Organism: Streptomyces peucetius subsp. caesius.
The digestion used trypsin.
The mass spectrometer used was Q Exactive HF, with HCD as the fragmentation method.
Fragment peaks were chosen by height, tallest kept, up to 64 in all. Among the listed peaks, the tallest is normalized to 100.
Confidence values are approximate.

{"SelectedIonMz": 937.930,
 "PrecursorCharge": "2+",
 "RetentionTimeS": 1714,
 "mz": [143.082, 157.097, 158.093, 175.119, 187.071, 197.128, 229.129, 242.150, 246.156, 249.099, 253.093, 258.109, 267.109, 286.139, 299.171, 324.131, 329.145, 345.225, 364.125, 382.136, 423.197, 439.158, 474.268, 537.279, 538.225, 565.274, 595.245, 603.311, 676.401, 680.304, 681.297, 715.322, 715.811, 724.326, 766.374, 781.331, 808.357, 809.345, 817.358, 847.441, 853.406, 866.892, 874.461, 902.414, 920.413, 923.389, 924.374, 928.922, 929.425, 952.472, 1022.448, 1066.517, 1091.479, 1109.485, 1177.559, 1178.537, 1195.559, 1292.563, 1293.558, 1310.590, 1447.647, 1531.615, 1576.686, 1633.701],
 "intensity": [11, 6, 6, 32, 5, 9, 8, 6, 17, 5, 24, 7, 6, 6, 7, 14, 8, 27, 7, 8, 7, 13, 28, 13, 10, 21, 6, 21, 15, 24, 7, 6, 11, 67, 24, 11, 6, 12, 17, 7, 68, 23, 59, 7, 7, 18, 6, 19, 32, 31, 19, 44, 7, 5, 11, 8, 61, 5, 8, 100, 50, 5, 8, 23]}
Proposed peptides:
#1 AAVGEHDENVSYEEVAR	0.99
Calculated mass: 1873.8442 Da
Explained intensity: 86%
Taxon: Streptomyces peucetius
Explained peaks: 143.082 -> b2, 157.097 -> internal VG, 158.093 -> y1-NH3, 175.119 -> y1, 187.071 -> internal GE, 229.129 -> y2-NH3, 242.150 -> b3, 246.156 -> y2, 249.099 -> internal EH-H2O, 253.093 -> internal HD, 267.109 -> internal EH, 286.139 -> internal VGE, 299.171 -> b4, 324.131 -> internal GEH, 345.225 -> y3, 364.125 -> internal EHD-H2O, 382.136 -> internal EHD, 423.197 -> internal VGEH, 439.158 -> internal GEHD, 474.268 -> y4, 537.279 -> a6, 565.274 -> b6, 603.311 -> y5, 680.304 -> b7, 715.322 -> y12-H2O++, 715.811 -> y12-NH3++, 724.326 -> y12++, 766.374 -> y6, 808.357 -> y14-H2O++, 809.345 -> b8, 817.358 -> y14++, 853.406 -> y7, 866.892 -> y15++, 902.414 -> y16++, 923.389 -> b9, 928.922 -> precursor-H2O++, 929.425 -> precursor-NH3++, 952.472 -> y8, 1022.448 -> b10, 1066.517 -> y9, 1091.479 -> b11-H2O, 1109.485 -> b11, 1177.559 -> y10-H2O, 1178.537 -> y10-NH3, 1195.559 -> y10, 1293.558 -> y11-NH3, 1310.590 -> y11, 1447.647 -> y12, 1576.686 -> y13, 1633.701 -> y14